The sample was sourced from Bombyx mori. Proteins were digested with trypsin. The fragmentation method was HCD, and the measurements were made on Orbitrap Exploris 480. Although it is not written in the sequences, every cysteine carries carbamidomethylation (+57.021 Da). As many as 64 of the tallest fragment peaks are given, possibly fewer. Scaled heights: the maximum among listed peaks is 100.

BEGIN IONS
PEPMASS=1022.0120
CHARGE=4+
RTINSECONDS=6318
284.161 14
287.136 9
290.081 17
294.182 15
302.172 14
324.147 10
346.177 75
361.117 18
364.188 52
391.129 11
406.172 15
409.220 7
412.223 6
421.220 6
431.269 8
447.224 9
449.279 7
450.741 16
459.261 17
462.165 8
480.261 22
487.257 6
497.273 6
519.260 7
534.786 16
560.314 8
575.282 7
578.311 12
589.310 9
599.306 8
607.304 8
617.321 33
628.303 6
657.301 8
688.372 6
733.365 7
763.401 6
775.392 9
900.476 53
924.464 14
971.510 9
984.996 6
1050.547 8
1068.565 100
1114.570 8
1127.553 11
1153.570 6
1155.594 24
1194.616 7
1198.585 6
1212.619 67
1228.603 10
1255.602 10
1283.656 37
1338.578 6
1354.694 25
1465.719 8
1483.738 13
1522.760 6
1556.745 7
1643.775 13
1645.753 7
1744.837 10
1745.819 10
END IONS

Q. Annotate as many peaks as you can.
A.
* 294.182 = y_2 +FK
* 480.261 = y_3 +W
* 617.321 = y_4 +H
* 900.476 = y_7 +PSV
* 450.741 = y_7^2
* 971.510 = y_8 +A
* 1068.565 = y_9 +P
* 534.786 = y_9^2
* 1155.594 = y_10 +S
* 1212.619 = y_11 +G
* 1283.656 = y_12 +A
* 1354.694 = y_13 +A
* 1483.738 = y_14 +E
* 1643.775 = y_15 +C
* 1228.603 = y_23^2
* 1556.745 = y_29^2
* 364.188 = b_3 +YLS
* 763.401 = b_7
* 1114.570 = b_21^2
* 1465.719 = b_28^2
* 1050.547 = y_9-H2O
* 1194.616 = y_11-H2O
* 733.365 = y_14-H2O^2
* 346.177 = b_3-H2O
* 459.261 = b_4-H2O
* 560.314 = b_5-H2O
* 688.372 = b_6-H2O
* 984.996 = b_19-NH3^2
* 284.161 = PSV internal
* 287.136 = TQG internal
* 290.081 = CE internal
* 302.172 = SIT internal
* 324.147 = HW internal
* 361.117 = CEA internal
* 391.129 = TCE internal
* 421.220 = PSVH internal
* 462.165 = TCEA internal
* 589.310 = PAPSVH internal
* 599.306 = PGTTIE internal
* 607.304 = PSVHW internal
* 657.301 = PSYAHT internal

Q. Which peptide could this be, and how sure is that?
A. YLSITQGPLPSYAHTPGTTIELTCEAAGSPAPSVHWFK [firm, 99%]

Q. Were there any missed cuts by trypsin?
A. The peptide contains none.